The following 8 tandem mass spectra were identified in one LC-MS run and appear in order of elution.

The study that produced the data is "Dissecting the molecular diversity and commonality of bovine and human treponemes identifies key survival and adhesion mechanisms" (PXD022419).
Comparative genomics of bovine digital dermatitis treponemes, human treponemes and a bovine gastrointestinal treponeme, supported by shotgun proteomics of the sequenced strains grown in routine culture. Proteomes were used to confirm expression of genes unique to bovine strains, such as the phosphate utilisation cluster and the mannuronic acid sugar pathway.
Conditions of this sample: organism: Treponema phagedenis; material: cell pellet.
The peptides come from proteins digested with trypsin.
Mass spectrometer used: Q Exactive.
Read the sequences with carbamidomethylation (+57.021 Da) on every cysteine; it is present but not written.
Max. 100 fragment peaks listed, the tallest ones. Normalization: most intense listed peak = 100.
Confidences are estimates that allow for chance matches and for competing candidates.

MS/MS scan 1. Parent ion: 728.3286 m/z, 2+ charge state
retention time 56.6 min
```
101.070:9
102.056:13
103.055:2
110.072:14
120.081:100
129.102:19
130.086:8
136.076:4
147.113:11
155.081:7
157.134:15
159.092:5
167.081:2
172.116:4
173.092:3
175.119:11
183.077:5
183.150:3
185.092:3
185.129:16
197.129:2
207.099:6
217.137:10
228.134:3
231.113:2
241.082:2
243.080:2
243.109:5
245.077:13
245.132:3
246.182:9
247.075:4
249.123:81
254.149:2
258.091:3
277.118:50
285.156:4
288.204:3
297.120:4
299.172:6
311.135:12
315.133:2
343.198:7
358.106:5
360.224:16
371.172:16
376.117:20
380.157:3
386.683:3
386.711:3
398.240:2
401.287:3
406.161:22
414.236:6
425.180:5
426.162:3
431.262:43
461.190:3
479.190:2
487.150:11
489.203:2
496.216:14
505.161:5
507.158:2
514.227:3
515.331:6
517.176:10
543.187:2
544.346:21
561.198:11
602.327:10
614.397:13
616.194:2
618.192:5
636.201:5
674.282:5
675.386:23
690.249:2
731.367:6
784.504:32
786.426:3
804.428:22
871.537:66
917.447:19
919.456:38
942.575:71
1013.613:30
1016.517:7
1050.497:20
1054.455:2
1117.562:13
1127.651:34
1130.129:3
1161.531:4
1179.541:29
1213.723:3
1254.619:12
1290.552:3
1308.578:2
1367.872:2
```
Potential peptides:
1) FEEMDEMIANVK	0.99
Fragment annotation:
* 102.056 = immonium E
* 120.081 = immonium F
* 129.102 = y1-H2O
* 130.086 = y1-NH3
* 147.113 = y1
* 157.134 = internal-IA-CO
* 185.129 = internal-IA
* 217.137 = internal-MI-CO
* 245.077 = internal-DE
* 245.132 = internal-MI
* 246.182 = y2
* 247.075 = internal-MD
* 249.123 = a2
* 277.118 = b2
* 285.156 = internal-ANV
* 299.172 = internal-IAN
* 343.198 = y3-NH3
* 358.106 = internal-EMD-H2O
* 360.224 = y3
* 376.117 = internal-EMD
* 398.240 = internal-IANV
* 406.161 = b3
* 414.236 = y4-NH3
* 431.262 = y4
* 489.203 = internal-DEMI
* 505.161 = internal-EEMD
* 507.158 = internal-MDEM
* 544.346 = y5
* 675.386 = y6
* 786.426 = y7-H2O
* 804.428 = y7
* 919.456 = y8
* 1050.497 = y9
* 1161.531 = y10-H2O
* 1179.541 = y10
* 1308.578 = y11
Probably mixed in: EAQNAASGIVNLIR, 2+, precursor 728.40. Ions: y1 175.119, y2 288.204, y3 401.287, b5 514.227, y4 515.331, y5 614.397, y7 784.504, y8 871.537, y9 942.575, y10 1013.613, y11 1127.651

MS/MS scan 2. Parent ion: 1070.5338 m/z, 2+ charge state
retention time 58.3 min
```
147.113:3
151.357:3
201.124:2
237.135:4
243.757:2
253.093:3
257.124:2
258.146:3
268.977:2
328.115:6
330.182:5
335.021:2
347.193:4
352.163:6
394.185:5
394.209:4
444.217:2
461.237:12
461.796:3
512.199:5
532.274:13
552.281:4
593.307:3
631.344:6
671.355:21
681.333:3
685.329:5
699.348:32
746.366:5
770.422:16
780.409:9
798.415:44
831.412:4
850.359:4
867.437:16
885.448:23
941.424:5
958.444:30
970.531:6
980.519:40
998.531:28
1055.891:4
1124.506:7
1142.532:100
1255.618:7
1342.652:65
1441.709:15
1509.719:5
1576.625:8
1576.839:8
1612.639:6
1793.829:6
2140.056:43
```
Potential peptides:
1) LSFVDHVSLPSPDDVANAEK	0.99
Fragment annotation:
* 147.113 = y1
* 201.124 = b2
* 237.135 = internal-HV
* 253.093 = internal-DH
* 257.124 = internal-ANA
* 258.146 = y2-H2O
* 328.115 = internal-PDD
* 330.182 = b3-H2O
* 347.193 = y3
* 352.163 = internal-VDH
* 461.237 = y4
* 512.199 = internal-PSPDD
* 532.274 = y5
* 631.344 = y6
* 671.355 = a6
* 681.333 = b6-H2O
* 699.348 = b6
* 746.366 = y7
* 770.422 = a7
* 780.409 = b7-H2O
* 798.415 = b7
* 831.412 = b16-H2O(2+)
* 867.437 = b8-H2O
* 885.448 = b8
* 941.424 = y9-NH3
* 958.444 = y9
* 970.531 = a9
* 980.519 = b9-H2O
* 998.531 = b9
* 1142.532 = y11
* 1255.618 = y12
* 1342.652 = y13
* 1441.709 = y14
* 1509.719 = b14
* 2140.056 = p

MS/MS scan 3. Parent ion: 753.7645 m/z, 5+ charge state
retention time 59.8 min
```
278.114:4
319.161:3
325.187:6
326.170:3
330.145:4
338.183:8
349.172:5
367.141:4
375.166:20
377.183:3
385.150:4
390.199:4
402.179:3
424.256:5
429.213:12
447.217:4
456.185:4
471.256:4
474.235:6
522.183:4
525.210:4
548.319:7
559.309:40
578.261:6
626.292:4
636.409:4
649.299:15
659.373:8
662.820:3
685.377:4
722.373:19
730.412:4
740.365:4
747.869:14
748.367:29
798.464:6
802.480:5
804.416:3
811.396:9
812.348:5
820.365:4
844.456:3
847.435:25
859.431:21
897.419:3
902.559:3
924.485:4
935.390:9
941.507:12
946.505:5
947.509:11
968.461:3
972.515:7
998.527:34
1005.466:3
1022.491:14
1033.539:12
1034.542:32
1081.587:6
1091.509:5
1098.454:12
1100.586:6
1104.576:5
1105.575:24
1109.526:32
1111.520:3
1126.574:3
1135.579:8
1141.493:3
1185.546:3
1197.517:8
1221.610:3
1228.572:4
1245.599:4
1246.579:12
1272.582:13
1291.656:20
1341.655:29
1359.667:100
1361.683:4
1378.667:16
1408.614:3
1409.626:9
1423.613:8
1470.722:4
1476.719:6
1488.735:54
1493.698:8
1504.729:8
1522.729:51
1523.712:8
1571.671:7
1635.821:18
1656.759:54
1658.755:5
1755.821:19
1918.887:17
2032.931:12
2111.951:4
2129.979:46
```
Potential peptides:
1) IHSPIHLSNTSGDYIPNYVYDDQYIHYPLDSK	0.99
Fragment annotation:
* 278.114 = internal-NY
* 325.187 = internal-IPN
* 326.170 = internal-PLD
* 338.183 = b3
* 349.172 = y3
* 375.166 = internal-PNY
* 377.183 = internal-NYV
* 474.235 = internal-PNYV
* 522.183 = internal-YDDQ
* 548.319 = b5
* 559.309 = y5
* 685.377 = b6
* 722.373 = y6
* 748.367 = y18(3+)
* 798.464 = b7
* 820.365 = y13-NH3(2+)
* 859.431 = y7
* 972.515 = y8
* 1100.586 = b10
* 1135.579 = y9
* 1185.546 = b21-NH3(2+)
* 1341.655 = b13-H2O
* 1359.667 = b13
* 1378.667 = y11
* 1493.698 = y12
* 1504.729 = b14-H2O
* 1522.729 = b14
* 1635.821 = b15
* 1656.759 = y13
* 1755.821 = y14
* 1918.887 = y15
* 2032.931 = y16
* 2129.979 = y17
Probably mixed in: QSWASVVVAMQGDK, 2+, precursor 753.38. Ions: y3 319.161, b3 402.179, y4 447.217, y5 578.261, y6 649.299, y8 847.435, y9 946.505, y10 1033.539, y11 1104.576

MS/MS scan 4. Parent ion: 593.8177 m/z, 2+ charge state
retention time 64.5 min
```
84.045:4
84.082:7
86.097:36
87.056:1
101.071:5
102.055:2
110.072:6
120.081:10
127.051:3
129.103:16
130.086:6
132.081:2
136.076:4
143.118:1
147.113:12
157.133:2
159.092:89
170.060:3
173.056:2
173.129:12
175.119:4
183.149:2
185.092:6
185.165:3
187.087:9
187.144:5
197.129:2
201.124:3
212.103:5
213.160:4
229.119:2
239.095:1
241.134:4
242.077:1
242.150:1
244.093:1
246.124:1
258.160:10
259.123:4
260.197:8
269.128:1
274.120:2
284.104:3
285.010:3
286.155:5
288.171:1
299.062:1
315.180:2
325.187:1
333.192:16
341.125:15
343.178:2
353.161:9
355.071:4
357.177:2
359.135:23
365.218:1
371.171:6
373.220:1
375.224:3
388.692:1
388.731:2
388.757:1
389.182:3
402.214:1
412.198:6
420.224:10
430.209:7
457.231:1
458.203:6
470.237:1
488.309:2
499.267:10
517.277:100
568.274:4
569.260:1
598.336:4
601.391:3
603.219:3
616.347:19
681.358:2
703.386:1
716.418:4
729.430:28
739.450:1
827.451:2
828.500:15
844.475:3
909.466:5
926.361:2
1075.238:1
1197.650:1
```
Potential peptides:
1) GDWVIVPSWK	0.99
Fragment annotation:
* 84.082 = immonium K-NH3
* 86.097 = immonium L/I
* 129.103 = y1-H2O
* 130.086 = y1-NH3
* 147.113 = y1
* 159.092 = immonium W
* 173.056 = b2
* 185.092 = internal-PS
* 185.165 = internal-VI-CO
* 197.129 = internal-VP
* 213.160 = internal-VI
* 246.124 = internal-SW-CO
* 258.160 = internal-WV-CO
* 274.120 = internal-SW
* 286.155 = internal-WV
* 315.180 = y2-H2O
* 333.192 = y2
* 341.125 = b3-H2O
* 353.161 = internal-PSW-H2O
* 359.135 = b3
* 365.218 = y6(2+)
* 371.171 = internal-PSW
* 402.214 = y3-H2O
* 420.224 = y3
* 430.209 = a4
* 458.203 = b4
* 470.237 = internal-VPSW
* 499.267 = y4-H2O
* 517.277 = y4
* 598.336 = y5-H2O
* 616.347 = y5
* 729.430 = y6
* 828.500 = y7
Probably mixed in: QTLQDILDLK, 2+, precursor 593.84. Ions: y2 260.197, y3 375.224, y4 488.309, y5 601.391, y6 716.418, y7 844.475

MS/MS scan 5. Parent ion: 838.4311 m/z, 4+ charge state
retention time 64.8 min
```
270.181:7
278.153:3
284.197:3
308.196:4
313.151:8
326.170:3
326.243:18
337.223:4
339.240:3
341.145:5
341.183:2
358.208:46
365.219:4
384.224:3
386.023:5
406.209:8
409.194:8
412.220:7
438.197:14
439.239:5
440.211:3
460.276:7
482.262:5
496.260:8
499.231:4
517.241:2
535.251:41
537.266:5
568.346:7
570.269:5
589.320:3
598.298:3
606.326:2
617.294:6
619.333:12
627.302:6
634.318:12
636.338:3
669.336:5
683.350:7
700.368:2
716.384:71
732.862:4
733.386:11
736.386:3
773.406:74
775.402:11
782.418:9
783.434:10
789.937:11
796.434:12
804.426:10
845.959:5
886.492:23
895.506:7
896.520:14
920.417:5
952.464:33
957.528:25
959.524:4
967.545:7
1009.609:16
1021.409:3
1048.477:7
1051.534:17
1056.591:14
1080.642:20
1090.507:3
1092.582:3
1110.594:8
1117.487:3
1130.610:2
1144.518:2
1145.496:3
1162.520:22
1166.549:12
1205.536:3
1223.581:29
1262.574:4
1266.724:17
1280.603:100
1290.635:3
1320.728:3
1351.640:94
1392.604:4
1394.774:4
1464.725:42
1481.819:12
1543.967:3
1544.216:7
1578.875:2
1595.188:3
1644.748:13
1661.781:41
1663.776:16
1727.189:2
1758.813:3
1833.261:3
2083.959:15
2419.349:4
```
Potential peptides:
1) GLVTEPLKEYCEQNPPPNEVVAIGPPIMMK	0.90
Fragment annotation:
* 270.181 = b3
* 278.153 = y2
* 284.197 = internal-VAI
* 308.196 = internal-PPI
* 339.240 = internal-PLK
* 341.145 = internal-PNE
* 365.219 = internal-IGPP
* 406.209 = internal-NPPP
* 409.194 = y3
* 438.197 = internal-PPNE
* 439.239 = internal-PPIM
* 440.211 = internal-PNEV
* 482.262 = b5-H2O
* 535.251 = internal-PPPNE
* 537.266 = internal-PPNEV
* 619.333 = y5
* 634.318 = internal-PPPNEV
* 636.338 = internal-PPNEVV
* 716.384 = y6
* 773.406 = y7
* 886.492 = y8
* 957.528 = y9
* 967.545 = b9
* 1056.591 = y10
* 1130.610 = b10
* 1290.635 = b11
* 1644.748 = b14-NH3
* 1661.781 = b14
Probably mixed in: VIIAGGDVDTFEEAIK, 2+, precursor 838.94. Ions: b3 326.243, y4 460.276, y5 589.320, y6 736.386, y8 952.464, y9 1051.534, y10 1166.549, y11 1223.581, y12 1280.603, y13 1351.640, y14 1464.725

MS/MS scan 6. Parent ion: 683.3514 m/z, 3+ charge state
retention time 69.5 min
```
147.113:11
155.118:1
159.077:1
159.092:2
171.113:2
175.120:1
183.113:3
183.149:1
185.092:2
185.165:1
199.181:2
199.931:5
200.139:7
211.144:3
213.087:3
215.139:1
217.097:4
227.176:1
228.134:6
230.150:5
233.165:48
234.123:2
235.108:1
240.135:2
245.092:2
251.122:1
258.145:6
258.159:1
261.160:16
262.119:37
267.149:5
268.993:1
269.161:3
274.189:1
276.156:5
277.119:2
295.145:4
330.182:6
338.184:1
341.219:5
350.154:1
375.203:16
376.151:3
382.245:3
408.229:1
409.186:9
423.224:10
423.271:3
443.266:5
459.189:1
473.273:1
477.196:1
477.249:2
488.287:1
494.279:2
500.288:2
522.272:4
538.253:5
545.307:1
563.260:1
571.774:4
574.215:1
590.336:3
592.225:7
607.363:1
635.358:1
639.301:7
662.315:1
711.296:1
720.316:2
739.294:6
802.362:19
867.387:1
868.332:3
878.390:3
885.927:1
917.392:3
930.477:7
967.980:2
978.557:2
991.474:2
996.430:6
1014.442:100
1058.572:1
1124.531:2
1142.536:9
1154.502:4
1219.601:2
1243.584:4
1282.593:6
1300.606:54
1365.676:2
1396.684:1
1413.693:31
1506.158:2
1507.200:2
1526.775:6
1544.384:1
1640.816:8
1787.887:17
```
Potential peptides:
1) LFFNLLGTKPDYTDFEK	0.99
Fragment annotation:
* 147.113 = y1
* 159.077 = internal-GT
* 171.113 = internal-LG
* 185.092 = internal-PD-CO
* 199.181 = internal-LL-CO
* 200.139 = internal-NL-CO
* 213.087 = internal-PD
* 227.176 = internal-LL
* 228.134 = internal-NL
* 230.150 = internal-TK
* 233.165 = a2
* 234.123 = internal-FN-CO
* 258.145 = y2-H2O
* 261.160 = b2
* 262.119 = internal-FN
* 267.149 = internal-FF-CO
* 276.156 = y2
* 277.119 = internal-FE
* 295.145 = internal-FF
* 341.219 = internal-NLL
* 375.203 = internal-FNL
* 376.151 = internal-PDY
* 408.229 = b3
* 409.186 = internal-FFN
* 423.224 = y3
* 477.196 = internal-PDYT
* 488.287 = internal-FNLL
* 494.279 = a4
* 522.272 = b4
* 538.253 = y4
* 563.260 = y9-NH3(2+)
* 571.774 = y9(2+)
* 592.225 = internal-PDYTD
* 607.363 = a5
* 635.358 = b5
* 639.301 = y5
* 739.294 = internal-PDYTDF
* 802.362 = y6
* 885.927 = y15-NH3(2+)
* 917.392 = y7
* 967.980 = y16(2+)
* 996.430 = y8-H2O
* 1014.442 = y8
* 1124.531 = y9-H2O
* 1142.536 = y9
* 1243.584 = y10
* 1282.593 = y11-H2O
* 1300.606 = y11
* 1413.693 = y12
* 1526.775 = y13
* 1640.816 = y14
* 1787.887 = y15

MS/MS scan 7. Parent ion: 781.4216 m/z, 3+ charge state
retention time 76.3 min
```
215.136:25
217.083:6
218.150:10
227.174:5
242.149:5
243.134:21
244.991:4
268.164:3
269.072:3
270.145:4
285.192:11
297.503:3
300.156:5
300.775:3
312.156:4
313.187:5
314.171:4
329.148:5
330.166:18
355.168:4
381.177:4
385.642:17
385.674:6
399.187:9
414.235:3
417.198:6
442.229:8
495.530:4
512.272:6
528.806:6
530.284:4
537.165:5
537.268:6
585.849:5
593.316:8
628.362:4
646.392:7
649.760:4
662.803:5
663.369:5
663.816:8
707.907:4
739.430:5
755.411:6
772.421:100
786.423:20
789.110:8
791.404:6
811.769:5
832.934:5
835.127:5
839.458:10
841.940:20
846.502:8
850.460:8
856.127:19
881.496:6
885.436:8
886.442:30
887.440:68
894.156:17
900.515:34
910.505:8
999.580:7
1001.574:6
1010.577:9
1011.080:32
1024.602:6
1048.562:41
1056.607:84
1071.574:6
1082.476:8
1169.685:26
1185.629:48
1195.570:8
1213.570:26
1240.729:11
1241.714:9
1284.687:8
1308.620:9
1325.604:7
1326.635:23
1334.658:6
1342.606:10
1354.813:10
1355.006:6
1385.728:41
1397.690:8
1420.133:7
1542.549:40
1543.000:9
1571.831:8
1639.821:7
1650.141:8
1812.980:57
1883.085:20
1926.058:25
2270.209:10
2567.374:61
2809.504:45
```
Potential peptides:
1) SLSEIIQSVSLHSDSLSASLLR	0.90
Fragment annotation:
* 270.145 = b3-H2O
* 312.156 = internal-LSE-H2O
* 330.166 = internal-LSE
* 399.187 = b4-H2O
* 417.198 = b4
* 512.272 = b5-H2O
* 530.284 = b5
* 593.316 = y11(2+)
* 646.392 = y6
* 786.423 = y15(2+)
* 841.940 = y16-NH3(2+)
* 846.502 = y8
* 850.460 = y16(2+)
* 1048.562 = y10
* 1071.574 = y20(2+)
* 1185.629 = y11
* 1385.728 = y13
* 1571.831 = y15
* 1812.980 = y17
* 1926.058 = y18

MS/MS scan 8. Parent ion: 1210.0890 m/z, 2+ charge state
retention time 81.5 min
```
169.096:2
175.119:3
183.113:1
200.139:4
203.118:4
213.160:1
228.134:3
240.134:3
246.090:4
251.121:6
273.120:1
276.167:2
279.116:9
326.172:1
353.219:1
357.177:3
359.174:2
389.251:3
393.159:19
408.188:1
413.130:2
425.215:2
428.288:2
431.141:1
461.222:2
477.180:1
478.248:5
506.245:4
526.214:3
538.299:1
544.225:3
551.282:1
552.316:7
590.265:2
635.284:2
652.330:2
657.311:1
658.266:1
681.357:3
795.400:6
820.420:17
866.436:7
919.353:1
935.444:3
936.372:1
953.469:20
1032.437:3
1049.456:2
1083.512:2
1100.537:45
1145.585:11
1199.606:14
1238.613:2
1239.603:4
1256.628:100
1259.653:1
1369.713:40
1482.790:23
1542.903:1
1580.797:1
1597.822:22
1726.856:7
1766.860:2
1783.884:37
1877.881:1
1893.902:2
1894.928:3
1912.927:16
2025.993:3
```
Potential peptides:
1) FMNIEGEDLIGVFSANEYLTR isolated at M+1	0.90
Fragment annotation:
* 175.119 = y1
* 200.139 = internal-NI-CO
* 228.134 = internal-NI
* 246.090 = internal-MN
* 251.121 = a2
* 273.120 = internal-SAN
* 276.167 = y2
* 279.116 = b2
* 357.177 = internal-NIE
* 359.174 = internal-MNI
* 389.251 = y3
* 393.159 = b3
* 431.141 = internal-EGED
* 478.248 = a4
* 506.245 = b4
* 552.316 = y4
* 635.284 = b5
* 681.357 = y5
* 795.400 = y6
* 866.436 = y7
* 919.353 = b8-NH3
* 936.372 = b8
* 953.469 = y8
* 1032.437 = b9-NH3
* 1049.456 = b9
* 1083.512 = y9-NH3
* 1100.537 = y9
* 1199.606 = y10
* 1238.613 = y11-H2O
* 1239.603 = y11-NH3
* 1256.628 = y11
* 1369.713 = y12
* 1482.790 = y13
* 1580.797 = y14-NH3
* 1597.822 = y14
* 1726.856 = y15
* 1766.860 = y16-NH3
* 1783.884 = y16
* 1894.928 = y17-H2O
* 1912.927 = y17